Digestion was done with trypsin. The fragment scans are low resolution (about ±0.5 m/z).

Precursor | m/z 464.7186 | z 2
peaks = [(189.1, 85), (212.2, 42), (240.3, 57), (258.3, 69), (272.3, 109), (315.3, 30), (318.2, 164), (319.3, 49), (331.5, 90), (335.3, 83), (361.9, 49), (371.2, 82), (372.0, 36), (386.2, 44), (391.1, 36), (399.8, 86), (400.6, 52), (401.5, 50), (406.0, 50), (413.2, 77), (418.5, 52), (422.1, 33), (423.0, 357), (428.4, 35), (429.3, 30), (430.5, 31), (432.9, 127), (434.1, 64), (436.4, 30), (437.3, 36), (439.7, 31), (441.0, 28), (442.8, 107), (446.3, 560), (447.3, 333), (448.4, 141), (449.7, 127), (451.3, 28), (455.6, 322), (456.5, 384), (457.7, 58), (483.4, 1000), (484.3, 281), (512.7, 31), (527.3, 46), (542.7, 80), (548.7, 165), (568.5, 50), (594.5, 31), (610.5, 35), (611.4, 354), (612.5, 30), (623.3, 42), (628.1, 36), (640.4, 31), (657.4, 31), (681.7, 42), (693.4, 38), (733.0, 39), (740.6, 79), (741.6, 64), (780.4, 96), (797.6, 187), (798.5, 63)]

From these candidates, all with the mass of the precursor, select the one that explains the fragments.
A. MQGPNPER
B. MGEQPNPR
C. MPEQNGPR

B

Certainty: very high, 99%
Peak assignments:
189.1	b2
272.3	y2
318.2	b3
446.3	b4
455.6	precursor-H2O++
483.4	y4
484.3	y4 isotope
611.4	y5
612.5	y5 isotope
640.4	b6-NH3
657.4	b6
780.4	y7-NH3
797.6	y7
798.5	y7 isotope